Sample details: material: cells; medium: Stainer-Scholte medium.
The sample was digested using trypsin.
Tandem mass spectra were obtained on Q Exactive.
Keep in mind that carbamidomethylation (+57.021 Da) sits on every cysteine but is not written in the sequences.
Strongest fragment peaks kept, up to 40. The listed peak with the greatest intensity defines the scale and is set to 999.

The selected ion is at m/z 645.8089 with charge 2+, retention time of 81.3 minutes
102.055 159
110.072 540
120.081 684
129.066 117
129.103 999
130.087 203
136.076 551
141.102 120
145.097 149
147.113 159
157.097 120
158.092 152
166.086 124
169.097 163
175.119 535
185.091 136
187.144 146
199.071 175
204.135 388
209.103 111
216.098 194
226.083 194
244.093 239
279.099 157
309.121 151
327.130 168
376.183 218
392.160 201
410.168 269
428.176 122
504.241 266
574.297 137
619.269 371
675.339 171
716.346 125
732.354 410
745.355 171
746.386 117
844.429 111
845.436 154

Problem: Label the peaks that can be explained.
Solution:
102.055 a1
129.103 y1-H2O
130.087 y1-NH3
147.113 y1
204.135 y2
216.098 a2
226.083 b2-H2O
244.093 b2
327.130 b3-H2O
376.183 y4
428.176 b4-H2O
504.241 y6
619.269 y7
732.354 y8
845.436 y9

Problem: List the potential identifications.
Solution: ENTTIIDGAGDGK (99%)

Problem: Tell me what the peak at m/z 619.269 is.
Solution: m/z: 619.269 | Ion: y7 | Description: the last 7 residues (DGAGDGK), charge 1+

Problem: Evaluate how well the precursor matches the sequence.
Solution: Using the theoretical m/z of 645.8122, one obtains an error of -5.2 ppm.

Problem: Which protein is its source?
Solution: Chaperonin GroEL (groEL, Q7WNS4), residues 328 to 340.